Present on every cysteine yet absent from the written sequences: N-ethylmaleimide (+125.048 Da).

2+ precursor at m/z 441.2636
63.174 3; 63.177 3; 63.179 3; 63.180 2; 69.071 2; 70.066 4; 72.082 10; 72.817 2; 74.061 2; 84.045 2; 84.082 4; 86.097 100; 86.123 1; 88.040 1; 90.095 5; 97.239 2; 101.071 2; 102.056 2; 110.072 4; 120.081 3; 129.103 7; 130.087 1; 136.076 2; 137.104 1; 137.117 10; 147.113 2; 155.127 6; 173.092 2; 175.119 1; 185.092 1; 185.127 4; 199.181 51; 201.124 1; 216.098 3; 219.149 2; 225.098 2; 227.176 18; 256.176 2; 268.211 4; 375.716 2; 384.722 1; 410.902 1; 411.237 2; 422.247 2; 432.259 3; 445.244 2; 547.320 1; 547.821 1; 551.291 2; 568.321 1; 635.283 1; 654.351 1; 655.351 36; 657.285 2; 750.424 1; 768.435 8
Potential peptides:
* ILSQPSTK[+8.0142]: high
Modifications: a heavy SILAC label on K8
Molecular formula: C32[13C]6H68N8[15N]2O13
Matched intensity: 74%
Backbone bonds with an ion: 5 of 7
Source protein: Spliceosome-associated protein CWC27 homolog (Dmel\CG10907, Q9VTN7)
Residues: 178-185
Taxon: Drosophila melanogaster
Precursor neutral mass: 880.513 Da
Order taken from the database: Q4-S6
Marked peaks: 86.097 = imm L/I | 199.181 = a2 | 655.351 = y6 | 227.176 = b2 | 137.117 = y1-H2O | 768.435 = y7 | 155.127 = y1 | 70.066 = imm P | 432.259 = parent-H2O++ | 216.098 = internal SQ | 84.045 = imm Q-NH3 | 551.291 = y5-NH3 | 422.247 = y4-H2O | 375.716 = y7-H2O++ | 101.071 = imm Q | 74.061 = imm T | 256.176 = y2 | 750.424 = y7-H2O | 185.092 = internal PS | 201.124 = internal LS | 384.722 = y7++ | 568.321 = y5

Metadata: Sample from Drosophila melanogaster. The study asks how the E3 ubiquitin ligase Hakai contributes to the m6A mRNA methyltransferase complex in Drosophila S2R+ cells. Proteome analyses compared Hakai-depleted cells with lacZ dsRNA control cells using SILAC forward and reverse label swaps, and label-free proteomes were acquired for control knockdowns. The sample: strain: S2R+; material: cells; silac mix: Hakai knockdown (heavy) vs lacZ control knockdown (light), forward. Enzymatic digestion was performed using trypsin. Precursors were fragmented using HCD; instrument: Q Exactive Plus.